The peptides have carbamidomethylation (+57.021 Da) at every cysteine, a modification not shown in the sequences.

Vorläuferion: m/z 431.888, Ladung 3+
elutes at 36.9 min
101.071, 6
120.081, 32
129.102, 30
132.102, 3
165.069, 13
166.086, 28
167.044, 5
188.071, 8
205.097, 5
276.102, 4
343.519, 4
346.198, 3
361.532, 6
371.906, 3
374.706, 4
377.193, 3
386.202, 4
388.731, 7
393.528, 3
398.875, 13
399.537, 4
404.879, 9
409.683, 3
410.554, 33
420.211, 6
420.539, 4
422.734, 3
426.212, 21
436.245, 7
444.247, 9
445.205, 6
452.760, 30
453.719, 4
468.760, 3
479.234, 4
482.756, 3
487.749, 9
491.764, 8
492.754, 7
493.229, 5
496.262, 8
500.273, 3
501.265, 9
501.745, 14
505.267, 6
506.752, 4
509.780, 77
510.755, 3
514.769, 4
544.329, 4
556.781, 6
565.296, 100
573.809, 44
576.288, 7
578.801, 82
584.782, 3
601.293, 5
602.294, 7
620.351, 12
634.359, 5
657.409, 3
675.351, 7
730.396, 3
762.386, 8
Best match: M[+15.9949]QNQRGGRALF (prob. 99%)
Mods: oxidation on M1
Calculated monoisotopic mass: 1292.6408 Da
Matched intensity: 52%
Bonds covered: 6 of 10
Residues whose order the peaks leave open: G6-L10
Peak labels:
101.071, 6 = immonium Q
120.081, 32 = immonium F
129.102, 30 = none
132.102, 3 = none
165.069, 13 = none
166.086, 28 = y1+
167.044, 5 = none
188.071, 8 = none
205.097, 5 = none
276.102, 4 = b2+
343.519, 4 = none
346.198, 3 = none
361.532, 6 = none
371.906, 3 = none
374.706, 4 = none
377.193, 3 = none
386.202, 4 = none
388.731, 7 = y7++
393.528, 3 = none
398.875, 13 = none
399.537, 4 = none
404.879, 9 = none
409.683, 3 = none
410.554, 33 = prec-CH4SO+++
420.211, 6 = none
420.539, 4 = none
422.734, 3 = none
426.212, 21 = prec-NH3+++
436.245, 7 = none
444.247, 9 = y8-NH3++
445.205, 6 = none
452.760, 30 = y8++
453.719, 4 = none
468.760, 3 = none
479.234, 4 = none
482.756, 3 = none
487.749, 9 = none
491.764, 8 = none
492.754, 7 = none
493.229, 5 = none
496.262, 8 = none
500.273, 3 = none
501.265, 9 = y9-NH3++
501.745, 14 = none
505.267, 6 = none
506.752, 4 = none
509.780, 77 = y9++
510.755, 3 = none
514.769, 4 = none
544.329, 4 = none
556.781, 6 = none
565.296, 100 = y10-NH3++
573.809, 44 = y10++
576.288, 7 = none
578.801, 82 = none
584.782, 3 = none
601.293, 5 = none
602.294, 7 = none
620.351, 12 = y6+
634.359, 5 = none
657.409, 3 = none
675.351, 7 = none
730.396, 3 = none
762.386, 8 = none

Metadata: The sample under study is from Homo sapiens. Fragment ions were generated by HCD.